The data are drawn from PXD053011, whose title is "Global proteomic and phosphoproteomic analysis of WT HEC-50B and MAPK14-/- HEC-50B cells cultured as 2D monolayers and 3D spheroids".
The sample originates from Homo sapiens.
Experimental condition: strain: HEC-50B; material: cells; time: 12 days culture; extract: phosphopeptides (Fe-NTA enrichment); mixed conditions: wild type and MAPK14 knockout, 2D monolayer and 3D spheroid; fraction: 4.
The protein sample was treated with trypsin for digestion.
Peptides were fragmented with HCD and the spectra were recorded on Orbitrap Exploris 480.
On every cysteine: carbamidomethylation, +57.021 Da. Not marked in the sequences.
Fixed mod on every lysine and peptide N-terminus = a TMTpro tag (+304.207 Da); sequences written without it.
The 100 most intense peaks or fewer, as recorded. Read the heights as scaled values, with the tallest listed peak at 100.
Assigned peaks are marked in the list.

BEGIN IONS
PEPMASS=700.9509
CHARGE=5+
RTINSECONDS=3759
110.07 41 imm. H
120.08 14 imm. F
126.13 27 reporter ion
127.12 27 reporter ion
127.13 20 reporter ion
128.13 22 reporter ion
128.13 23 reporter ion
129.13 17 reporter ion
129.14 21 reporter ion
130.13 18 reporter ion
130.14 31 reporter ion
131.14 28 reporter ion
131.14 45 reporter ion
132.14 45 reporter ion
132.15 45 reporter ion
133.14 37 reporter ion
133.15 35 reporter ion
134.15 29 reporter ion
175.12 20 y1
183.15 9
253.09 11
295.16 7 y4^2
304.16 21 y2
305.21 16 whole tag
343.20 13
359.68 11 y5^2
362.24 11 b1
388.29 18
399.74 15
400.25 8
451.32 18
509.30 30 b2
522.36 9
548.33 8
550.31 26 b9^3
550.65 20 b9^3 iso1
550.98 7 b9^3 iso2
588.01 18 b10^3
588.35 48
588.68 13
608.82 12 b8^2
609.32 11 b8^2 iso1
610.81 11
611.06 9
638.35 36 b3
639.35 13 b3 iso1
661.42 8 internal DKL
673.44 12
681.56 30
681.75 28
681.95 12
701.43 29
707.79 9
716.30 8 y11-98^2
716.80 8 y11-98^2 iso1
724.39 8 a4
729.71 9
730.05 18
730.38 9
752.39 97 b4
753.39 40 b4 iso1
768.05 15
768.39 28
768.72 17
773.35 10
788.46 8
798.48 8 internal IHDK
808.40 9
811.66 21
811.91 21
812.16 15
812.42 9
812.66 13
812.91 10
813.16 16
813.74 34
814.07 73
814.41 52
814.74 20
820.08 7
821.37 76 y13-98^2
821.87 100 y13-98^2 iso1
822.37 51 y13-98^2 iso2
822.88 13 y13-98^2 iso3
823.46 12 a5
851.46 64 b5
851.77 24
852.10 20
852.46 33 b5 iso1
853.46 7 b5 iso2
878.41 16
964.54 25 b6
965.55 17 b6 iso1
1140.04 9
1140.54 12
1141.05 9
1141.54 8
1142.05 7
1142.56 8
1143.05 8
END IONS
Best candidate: GFENVIHDKLPLQES(ph)EEEEREER (secure, 99%)
Elemental formula: C135[13C]14H237N36[15N]4O54P
Calculated monoisotopic mass: 3499.7118 Da
Intensity explained: 62%
Observed mass: 3499.718 Da
Stretches of unproven order: H7-D8, P11-E18, R20-E21